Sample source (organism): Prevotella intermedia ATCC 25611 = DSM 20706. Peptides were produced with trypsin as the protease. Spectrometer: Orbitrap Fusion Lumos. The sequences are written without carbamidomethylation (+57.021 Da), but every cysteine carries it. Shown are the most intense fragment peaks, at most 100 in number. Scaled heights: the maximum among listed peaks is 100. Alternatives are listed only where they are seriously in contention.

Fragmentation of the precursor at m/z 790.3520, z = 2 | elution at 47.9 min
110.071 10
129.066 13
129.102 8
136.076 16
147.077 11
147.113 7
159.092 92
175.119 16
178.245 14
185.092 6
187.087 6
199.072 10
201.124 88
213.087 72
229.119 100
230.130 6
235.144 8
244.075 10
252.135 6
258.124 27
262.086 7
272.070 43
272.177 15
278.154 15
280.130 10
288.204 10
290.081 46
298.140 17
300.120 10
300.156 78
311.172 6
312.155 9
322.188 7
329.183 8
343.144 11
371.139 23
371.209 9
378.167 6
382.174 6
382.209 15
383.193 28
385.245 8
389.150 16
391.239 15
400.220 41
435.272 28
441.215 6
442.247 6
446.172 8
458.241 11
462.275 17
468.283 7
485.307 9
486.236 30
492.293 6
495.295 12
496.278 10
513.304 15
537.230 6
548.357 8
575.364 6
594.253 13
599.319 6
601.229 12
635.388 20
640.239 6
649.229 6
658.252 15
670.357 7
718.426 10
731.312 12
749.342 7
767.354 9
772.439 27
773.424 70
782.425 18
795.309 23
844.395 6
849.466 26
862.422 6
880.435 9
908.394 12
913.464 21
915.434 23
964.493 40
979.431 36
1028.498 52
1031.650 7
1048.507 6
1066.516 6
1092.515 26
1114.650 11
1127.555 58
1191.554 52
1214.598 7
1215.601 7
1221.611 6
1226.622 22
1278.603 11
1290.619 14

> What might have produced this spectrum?
ECVYDMM(ox)SIFLR [98%]

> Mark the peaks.
m/z 175.119: y1
m/z 288.204: y2
m/z 435.272: y3
m/z 548.357: y4
m/z 635.388: y5
m/z 782.425: y6
m/z 913.464: y7
m/z 1028.498: y8
m/z 1191.554: y9
m/z 1290.619: y10
m/z 290.081: b2
m/z 389.150: b3
m/z 718.426: y6-CH4SO
m/z 849.466: y7-CH4SO
m/z 964.493: y8-CH4SO
m/z 1127.555: y9-CH4SO
m/z 1226.622: y10-CH4SO
m/z 272.070: b2-H2O
m/z 371.139: b3-H2O
m/z 649.229: b5-H2O
m/z 262.086: a2
m/z 378.167: VYD internal
m/z 136.076: immonium Y

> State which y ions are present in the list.
y1, y2, y3, y4, y5, y6, y7, y8, y9 and y10.